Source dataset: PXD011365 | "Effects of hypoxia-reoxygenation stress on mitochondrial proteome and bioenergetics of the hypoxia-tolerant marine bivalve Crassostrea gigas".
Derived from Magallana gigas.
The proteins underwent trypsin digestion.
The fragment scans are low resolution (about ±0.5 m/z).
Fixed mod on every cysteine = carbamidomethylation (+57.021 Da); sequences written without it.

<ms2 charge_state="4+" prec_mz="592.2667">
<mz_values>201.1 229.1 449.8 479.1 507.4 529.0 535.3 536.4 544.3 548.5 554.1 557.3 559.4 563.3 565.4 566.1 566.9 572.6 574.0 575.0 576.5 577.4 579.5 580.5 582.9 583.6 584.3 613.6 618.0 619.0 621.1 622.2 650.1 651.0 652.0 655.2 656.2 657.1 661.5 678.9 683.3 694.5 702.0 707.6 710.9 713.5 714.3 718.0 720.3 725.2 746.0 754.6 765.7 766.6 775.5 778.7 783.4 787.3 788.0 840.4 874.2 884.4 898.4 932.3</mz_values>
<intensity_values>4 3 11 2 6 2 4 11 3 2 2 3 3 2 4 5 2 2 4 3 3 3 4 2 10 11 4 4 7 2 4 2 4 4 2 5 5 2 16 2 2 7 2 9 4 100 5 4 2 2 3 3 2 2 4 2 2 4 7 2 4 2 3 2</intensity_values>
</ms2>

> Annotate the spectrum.
m/z 536.4: y8(2+)
m/z 618.0: y9(2+) +Y
m/z 661.5: y10(2+) +S
m/z 718.0: y11(2+) +L
m/z 775.5: y12(2+) +D
m/z 713.5: y17(3+)
m/z 229.1: b2 +DL
m/z 932.3: b8
m/z 707.6: y17-H2O(3+)

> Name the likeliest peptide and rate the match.
DLGDQCQDLSYPDHDRLYR
Certainty: very strong

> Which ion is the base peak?
m/z 713.5: y17(3+), the last 17 residues (GDQCQDLSYPDHDRLYR), charge 3+.

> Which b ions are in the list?
b2 and b8.